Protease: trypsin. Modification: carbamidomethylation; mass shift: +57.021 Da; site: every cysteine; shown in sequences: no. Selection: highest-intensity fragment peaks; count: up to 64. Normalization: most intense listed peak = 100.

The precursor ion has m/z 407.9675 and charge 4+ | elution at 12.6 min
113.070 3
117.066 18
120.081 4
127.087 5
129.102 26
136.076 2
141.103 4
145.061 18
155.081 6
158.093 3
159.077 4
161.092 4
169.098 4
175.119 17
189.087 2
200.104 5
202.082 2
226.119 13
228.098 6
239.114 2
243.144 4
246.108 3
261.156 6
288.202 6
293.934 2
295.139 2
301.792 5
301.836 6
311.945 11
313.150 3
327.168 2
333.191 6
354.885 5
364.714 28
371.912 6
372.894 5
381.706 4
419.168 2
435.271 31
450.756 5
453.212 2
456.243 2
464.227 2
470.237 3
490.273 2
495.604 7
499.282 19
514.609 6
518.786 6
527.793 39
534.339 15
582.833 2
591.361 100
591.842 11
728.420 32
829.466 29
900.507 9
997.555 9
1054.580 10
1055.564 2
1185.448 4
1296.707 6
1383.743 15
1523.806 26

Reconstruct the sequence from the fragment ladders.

At charge 4+, a precursor m/z of 407.9675 gives a neutral mass of 1627.841 Da.

y series, C-terminal end first, starting from the mass of water plus a proton (19.018):
y1 175.119: +156.101 = R
y2 288.202: +113.083 = L/I
y3 435.271: +147.069 = F
y4 534.339: +99.068 = V
y5 591.361: +57.022 = G
y6 728.420: +137.059 = H
y7 829.466: +101.046 = T
y8 900.507: +71.041 = A
y9 997.555: +97.048 = P
y10 1054.580: +57.025 = G
y12 1296.707: +242.127 = a gap (could be E + L/I, or K + N, in either order)
y13 1383.743: +87.036 = S
Gap between the last y ion and the whole peptide (MH+): 245.11 = a gap (residues unknown)

b ladder, starting at 1.007 for a proton, read from the N-terminus:
b2 145.061: +144.054 = a gap (could be G + S, in either order)
b3 246.108: +101.047 = T

From these steps alone: [gap 144.054]TS[gap 242.127]GPATHGVFLR. Any L could be I.

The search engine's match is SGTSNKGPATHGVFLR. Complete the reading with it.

144.054: SG, 144.053 by calculation
242.127: NK, 242.138 by calculation
The peptide's calculated mass is 1627.843 Da.

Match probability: 99%
Fragment ions: 117.066: a2, 120.081: Imm-F, 127.087: internal GP-CO, 141.103: internal PA-CO, 145.061: b2, 155.081: internal GP, 158.093: y1-NH3, 159.077: internal GT, 161.092: internal TS-CO, 169.098: internal PA, 175.119: y1, 189.087: internal TS, 202.082: internal SN, 226.119: internal GPA, 228.098: b3-H2O, 239.114: internal TH, 243.144: internal NK, 246.108: b3, 288.202: y2, 327.168: internal GPAT, 333.191: y9(3+), 364.714: y6(2+), 435.271: y3, 450.756: y8(2+), 464.227: internal PATHG, 490.273: y9-H2O(2+), 495.604: y14(3+), 499.282: y9(2+), 514.609: y15(3+), 518.786: y10-H2O(2+), 527.793: y10(2+), 534.339: y4, 582.833: y11-H2O(2+), 591.361: y5, 591.842: y11(2+), 728.420: y6, 829.466: y7, 900.507: y8, 997.555: y9, 1054.580: y10, 1296.707: y12, 1383.743: y13, 1523.806: y15-H2O